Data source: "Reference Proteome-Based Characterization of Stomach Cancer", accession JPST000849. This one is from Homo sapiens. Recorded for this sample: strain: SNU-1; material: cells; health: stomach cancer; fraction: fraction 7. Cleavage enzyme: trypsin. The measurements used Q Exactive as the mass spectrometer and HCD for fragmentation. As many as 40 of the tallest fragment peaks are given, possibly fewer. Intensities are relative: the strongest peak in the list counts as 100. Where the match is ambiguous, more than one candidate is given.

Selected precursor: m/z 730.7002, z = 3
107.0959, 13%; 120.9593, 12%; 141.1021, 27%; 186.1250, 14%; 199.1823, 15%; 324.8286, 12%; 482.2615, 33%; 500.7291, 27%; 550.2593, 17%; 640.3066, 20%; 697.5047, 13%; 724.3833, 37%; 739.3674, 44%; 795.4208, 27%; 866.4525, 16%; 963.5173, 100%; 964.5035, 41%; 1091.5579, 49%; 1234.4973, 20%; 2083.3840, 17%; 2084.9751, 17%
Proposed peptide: SGSHTVAVM[+15.9949]NVGAPAAGMNAAVR[+6.0201] [90%]
Modifications: oxidation on M9 and a heavy SILAC label on R23; Elemental formula: C83[13C]6H150N30O30S2; Calculated mass: 2189.0777 Da; Precursor mass error: +0.5 ppm; Bonds covered: 8 of 22; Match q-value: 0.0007; From protein: ATP-dependent 6-phosphofructokinase, muscle type (PFKM, P08237); Taxon: Homo sapiens; Order taken from the database: S1-A7, M9-N10, G12-A13, G17-R23
Annotation: 724.38 y7+, 795.42 y8+ +A, 866.45 y9+ +A, 963.52 y10+ +P, 482.26 y10++, 1091.56 y12+ +GA, 640.31 b7+, 739.37 b8+ +V, 500.73 b10++ +M[+15.9949]N, 550.26 b11++ +V